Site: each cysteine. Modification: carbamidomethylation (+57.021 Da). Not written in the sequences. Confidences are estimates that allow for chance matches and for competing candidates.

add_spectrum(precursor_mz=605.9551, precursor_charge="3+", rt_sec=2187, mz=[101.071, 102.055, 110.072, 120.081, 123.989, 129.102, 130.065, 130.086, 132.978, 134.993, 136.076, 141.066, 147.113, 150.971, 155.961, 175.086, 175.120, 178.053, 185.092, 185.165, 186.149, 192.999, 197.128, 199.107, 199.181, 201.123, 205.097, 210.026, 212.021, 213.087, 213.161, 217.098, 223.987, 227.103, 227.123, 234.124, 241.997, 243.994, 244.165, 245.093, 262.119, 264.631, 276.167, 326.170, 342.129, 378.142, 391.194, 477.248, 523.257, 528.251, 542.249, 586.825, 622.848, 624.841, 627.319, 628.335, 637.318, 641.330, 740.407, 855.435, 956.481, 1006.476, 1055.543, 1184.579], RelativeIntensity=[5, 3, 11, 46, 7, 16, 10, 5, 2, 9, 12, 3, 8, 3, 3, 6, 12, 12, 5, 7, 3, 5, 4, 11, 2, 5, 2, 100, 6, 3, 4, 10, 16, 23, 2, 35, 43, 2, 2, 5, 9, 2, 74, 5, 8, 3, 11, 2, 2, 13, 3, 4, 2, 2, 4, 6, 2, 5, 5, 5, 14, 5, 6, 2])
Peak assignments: y1 +R = 175.120, y2 +T = 276.167, y3 +N[Deamidated] = 391.194, y4 +H = 528.251, y4 2+ = 264.631, y5 +V = 627.319, y6 +L = 740.407, y7 +D = 855.435, y8 +T = 956.481, y9 +V = 1055.543, y10 +E = 1184.579, y11 2+ +P = 641.330, b2 +NF = 262.119, b2-NH3 = 245.093, a2 = 234.124, int. PEV = 326.170, int. DPE = 342.129, int. PEVTD = 542.249, E immonium = 102.055, H immonium = 110.072, F immonium = 120.081
Hits:
  NFGTDPEVTDLVHN[Deamidated]TR (confidence 0.99)
PTMs: deamidation on N14
Precursor mass error: -0.0 ppm
Bonds covered: 12 of 15
Protein: Carboxypeptidase D (CPD, O75976)
Location: 584-599
Organism: Homo sapiens
Observed mass: 1814.843 Da
Residues the ladder does not order: N1-F2, G3-D5

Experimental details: Species sampled: Homo sapiens. Sample conditions: material: ejaculated spermatozoa. The protease used was trypsin. Fragmentation was carried out by HCD.